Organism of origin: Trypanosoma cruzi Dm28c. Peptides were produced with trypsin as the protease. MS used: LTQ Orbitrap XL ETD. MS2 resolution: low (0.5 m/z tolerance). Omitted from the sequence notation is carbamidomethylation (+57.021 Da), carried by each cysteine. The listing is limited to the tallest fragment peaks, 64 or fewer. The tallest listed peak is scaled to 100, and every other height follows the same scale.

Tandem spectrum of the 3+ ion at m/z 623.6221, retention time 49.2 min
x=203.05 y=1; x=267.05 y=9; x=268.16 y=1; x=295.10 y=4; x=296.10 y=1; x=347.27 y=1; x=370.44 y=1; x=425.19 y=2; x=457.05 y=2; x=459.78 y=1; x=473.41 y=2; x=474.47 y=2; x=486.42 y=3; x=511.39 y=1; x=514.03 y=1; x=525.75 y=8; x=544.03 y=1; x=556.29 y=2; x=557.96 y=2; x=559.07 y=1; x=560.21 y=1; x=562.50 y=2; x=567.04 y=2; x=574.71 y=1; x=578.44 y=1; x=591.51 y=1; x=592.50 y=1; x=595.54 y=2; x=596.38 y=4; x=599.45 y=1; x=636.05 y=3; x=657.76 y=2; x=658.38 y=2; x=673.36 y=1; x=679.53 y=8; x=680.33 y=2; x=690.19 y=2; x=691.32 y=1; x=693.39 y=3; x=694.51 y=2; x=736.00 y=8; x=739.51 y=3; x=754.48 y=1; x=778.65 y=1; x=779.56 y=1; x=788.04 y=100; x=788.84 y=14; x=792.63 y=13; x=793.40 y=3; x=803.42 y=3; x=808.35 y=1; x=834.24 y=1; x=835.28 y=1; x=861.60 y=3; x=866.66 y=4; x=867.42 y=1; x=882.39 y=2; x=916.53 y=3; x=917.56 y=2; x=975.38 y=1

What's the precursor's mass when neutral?
The value is 1867.844 Da, the product of (m/z − 1.00728) and 3.

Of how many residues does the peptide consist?
Residue count: 15.

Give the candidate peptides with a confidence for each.
1. M[+15.9949]FPYVEDYDGYAVKR [99%]

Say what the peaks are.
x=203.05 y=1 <none>; x=267.05 y=9 <a(2)>; x=268.16 y=1 <none>; x=295.10 y=4 <b(2)>; x=296.10 y=1 <none>; x=347.27 y=1 <none>; x=370.44 y=1 <none>; x=425.19 y=2 <none>; x=457.05 y=2 <none>; x=459.78 y=1 <none>; x=473.41 y=2 <y(4)>; x=474.47 y=2 <none>; x=486.42 y=3 <y(8)++>; x=511.39 y=1 <none>; x=514.03 y=1 <none>; x=525.75 y=8 <y(13)+++>; x=544.03 y=1 <none>; x=556.29 y=2 <none>; x=557.96 y=2 <none>; x=559.07 y=1 <none>; x=560.21 y=1 <none>; x=562.50 y=2 <none>; x=567.04 y=2 <none>; x=574.71 y=1 <none>; x=578.44 y=1 <none>; x=591.51 y=1 <none>; x=592.50 y=1 <none>; x=595.54 y=2 <none>; x=596.38 y=4 <none>; x=599.45 y=1 <none>; x=636.05 y=3 <none>; x=657.76 y=2 <none>; x=658.38 y=2 <none>; x=673.36 y=1 <none>; x=679.53 y=8 <none>; x=680.33 y=2 <none>; x=690.19 y=2 <none>; x=691.32 y=1 <none>; x=693.39 y=3 <y(6)>; x=694.51 y=2 <none>; x=736.00 y=8 <none>; x=739.51 y=3 <y(12)++>; x=754.48 y=1 <none>; x=778.65 y=1 <none>; x=779.56 y=1 <none>; x=788.04 y=100 <y(13)++>; x=788.84 y=14 <none>; x=792.63 y=13 <none>; x=793.40 y=3 <none>; x=803.42 y=3 <none>; x=808.35 y=1 <none>; x=834.24 y=1 <none>; x=835.28 y=1 <none>; x=861.60 y=3 <y(14)++>; x=866.66 y=4 <none>; x=867.42 y=1 <none>; x=882.39 y=2 <none>; x=916.53 y=3 <none>; x=917.56 y=2 <none>; x=975.38 y=1 <none>

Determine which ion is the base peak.
The m/z 788.04 peak is y(13)++, meaning the last 13 residues (PYVEDYDGYAVKR), charge 2+.

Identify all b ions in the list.
b2.

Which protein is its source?
Fatty acid elongase 2 (ELO2, Q4DHY2), residues 1 to 15.

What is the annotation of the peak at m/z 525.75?
m/z 525.75 is identified as y(13)+++, representing the last 13 residues (PYVEDYDGYAVKR), charge 3+.